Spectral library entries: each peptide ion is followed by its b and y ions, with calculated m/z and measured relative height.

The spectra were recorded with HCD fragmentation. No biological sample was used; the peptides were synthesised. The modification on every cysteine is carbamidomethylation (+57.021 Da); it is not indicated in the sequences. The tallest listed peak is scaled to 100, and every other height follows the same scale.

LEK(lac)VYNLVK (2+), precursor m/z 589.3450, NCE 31
147.113	100	y1
237.158	1	y4++
243.134	87	b2
246.181	25	y2
359.265	11	y3
410.216	3	b6++
443.250	59	b3
468.282	14	y7++
473.308	17	y4
532.803	8	y8++
636.372	60	y5
705.382	1	b5
735.440	60	y6
819.425	22	b6
935.556	84	y7
1064.599	21	y8

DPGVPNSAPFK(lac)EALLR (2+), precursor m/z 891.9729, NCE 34
175.119	9	y1
213.087	28	b2
270.108	67	b3
288.203	3	y2
369.177	11	b4
401.287	1	y3
466.230	1	b5
472.324	5	y4
523.306	5	y8++
601.367	4	y5
667.305	1	b7
707.888	3	y12++
738.342	1	b8
801.483	2	y6
948.551	3	y7
1045.604	43	y8
1116.641	8	y9
1203.673	12	y10
1317.716	8	y11
1414.769	100	y12
1513.837	1	y13
1570.859	1	y14

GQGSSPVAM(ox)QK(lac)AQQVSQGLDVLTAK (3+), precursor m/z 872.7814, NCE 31
147.113	40	y1
186.087	54	b2
218.150	27	y2
243.109	18	b3
319.198	59	y3
330.141	23	b4
417.173	13	b5
432.282	26	y4
514.226	9	b6
516.290	4	y10++
531.350	44	y5
580.274	6	b11++
613.294	19	b7
615.793	2	b12++
684.331	23	b8
743.851	17	b14++
759.461	17	y7
816.483	77	y8
1031.573	100	y10
1130.642	42	y11
1159.541	8	b11
1230.578	8	b12
1258.700	15	y12
1358.637	7	b13
1457.796	11	y14
1585.764	2	b15

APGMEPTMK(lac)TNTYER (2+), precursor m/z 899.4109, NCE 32
169.097	10	b2
175.119	23	y1
226.119	20	b3
304.162	2	y2
357.159	12	b4
467.225	6	y3
486.202	30	b5
492.243	1	y7++
557.763	1	y8++
568.273	8	y4
583.254	1	b6
656.814	13	y10++
666.302	3	b12++
682.315	9	y5
684.302	4	b7
783.363	16	y6
815.343	2	b8
815.366	2	y13++
863.892	30	y14++
983.479	22	y7
1114.520	10	y8
1215.567	8	y9
1230.549	2	b11
1312.620	100	y10
1331.597	1	b12
1441.663	26	y11
1572.703	3	y12
1623.703	1	b14
1629.725	11	y13

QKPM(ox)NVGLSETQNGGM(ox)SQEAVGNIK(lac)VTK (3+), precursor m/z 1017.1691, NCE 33
248.160	85	y2
347.229	59	y3
547.345	100	y4
831.493	66	y7
930.562	56	y8
1001.599	59	y9
1345.732	73	y12

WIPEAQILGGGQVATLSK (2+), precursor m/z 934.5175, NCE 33
147.113	13	y1
234.145	15	y2
300.171	9	b2
347.229	14	y3
448.277	23	y4
519.314	21	y5
618.382	12	y6
725.362	3	b6
784.936	24	y16++
803.462	10	y8
838.446	3	b7
860.484	26	y9
917.505	100	y10
1030.589	87	y11
1143.673	38	y12
1250.653	4	b12
1271.732	12	y13
1342.769	18	y14
1471.812	7	y15
1568.864	32	y16

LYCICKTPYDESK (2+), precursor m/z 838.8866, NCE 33
147.113	47	y1
234.145	100	y2
363.187	32	y3
478.214	40	y4
518.751	4	b8++
641.278	36	y5
657.797	9	b10++
722.318	10	b11++
765.834	8	b12++
838.395	4	b6
1036.495	13	b8
1314.586	12	b10
1400.618	7	y11
1443.628	5	b11

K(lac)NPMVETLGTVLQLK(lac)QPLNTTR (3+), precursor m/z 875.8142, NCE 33
175.119	44	y1
315.166	36	b2
377.214	7	y3
491.257	17	y4
543.260	12	b4
572.289	9	b10++
701.394	100	y6
771.371	13	b6
829.453	71	y7
872.418	17	b7
985.502	9	b8
1029.569	53	y8
1142.653	32	y9
1270.711	26	y10
1383.795	14	y11